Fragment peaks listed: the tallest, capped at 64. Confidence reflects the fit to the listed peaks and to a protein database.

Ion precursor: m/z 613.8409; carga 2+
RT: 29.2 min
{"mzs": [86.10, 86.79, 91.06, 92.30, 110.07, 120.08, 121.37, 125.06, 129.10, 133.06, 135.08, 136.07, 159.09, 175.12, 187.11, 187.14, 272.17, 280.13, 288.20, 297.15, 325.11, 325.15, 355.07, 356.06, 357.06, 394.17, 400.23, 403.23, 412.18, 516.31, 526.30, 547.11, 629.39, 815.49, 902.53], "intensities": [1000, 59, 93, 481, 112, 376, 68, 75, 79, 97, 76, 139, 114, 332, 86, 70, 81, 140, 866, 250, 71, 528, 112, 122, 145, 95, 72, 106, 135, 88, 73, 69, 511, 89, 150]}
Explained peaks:
y1: 175.12
y2: 288.20
y3: 403.23
y4: 516.31
y5: 629.39
y7: 815.49
y8: 902.53
b3: 325.15
b4: 412.18
b4-H2O: 394.17
a3: 297.15
int. VS: 187.11
immonium L/I: 86.10
Best hit: [Gln->pyro-Glu]-QNVSSVIIDLR (confidence 99%)
Mods: cyclisation to pyroglutamate on the N-terminus | Monoisotopic mass: 1225.6667 Da | Precursor error: +0.5 ppm | Explained intensity: 61% | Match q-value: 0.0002 | Observed mass: 1225.667 Da | Order not fixed by the main ion series: Q1-V3, S5-V6

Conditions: Proteins were digested with trypsin. Fragmentation was carried out by HCD.